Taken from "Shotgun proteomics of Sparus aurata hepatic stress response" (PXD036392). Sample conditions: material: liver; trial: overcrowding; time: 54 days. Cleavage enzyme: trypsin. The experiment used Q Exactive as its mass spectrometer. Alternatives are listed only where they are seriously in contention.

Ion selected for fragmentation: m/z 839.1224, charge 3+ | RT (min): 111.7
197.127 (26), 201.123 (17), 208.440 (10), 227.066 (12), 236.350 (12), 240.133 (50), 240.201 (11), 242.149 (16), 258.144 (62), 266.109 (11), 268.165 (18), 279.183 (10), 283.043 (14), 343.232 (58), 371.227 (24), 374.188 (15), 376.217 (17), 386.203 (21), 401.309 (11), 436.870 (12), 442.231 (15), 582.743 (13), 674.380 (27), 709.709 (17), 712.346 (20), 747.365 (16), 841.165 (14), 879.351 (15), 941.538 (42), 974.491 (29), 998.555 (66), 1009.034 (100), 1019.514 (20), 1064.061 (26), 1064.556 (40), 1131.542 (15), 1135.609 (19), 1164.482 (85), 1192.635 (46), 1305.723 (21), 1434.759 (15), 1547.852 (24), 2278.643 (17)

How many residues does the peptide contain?
Peptide length = 26 residues.

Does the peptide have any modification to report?
No reportable modification.

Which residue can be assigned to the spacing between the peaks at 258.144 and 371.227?
Taking the difference yields 113.083, in agreement with leucine or isoleucine (L/I), residue mass 113.084.

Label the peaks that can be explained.
- y4, 376.217
- y7, 674.380
- y10, 941.538
- y11, 998.555
- y12, 1135.609
- y13, 1192.635
- y14, 1305.723
- y15, 1434.759
- y16, 1547.852
- y21(2+), 1009.034
- b2, 201.123
- b3, 258.144
- b4, 371.227
- y22-H2O(2+), 1064.061
- b3-H2O, 240.133
- b11-NH3, 1064.556
- a4, 343.232
- internal IQ, 242.149
- internal PGL, 268.165
- internal SGIQ, 386.203

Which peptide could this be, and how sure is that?
1. LSGIQPGDTVLELGHGPGLGLQSAAK - very high, 99%

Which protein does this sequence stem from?
Zgc:194242 (zgc:194242, A0A671U2V1), residues 40 to 65.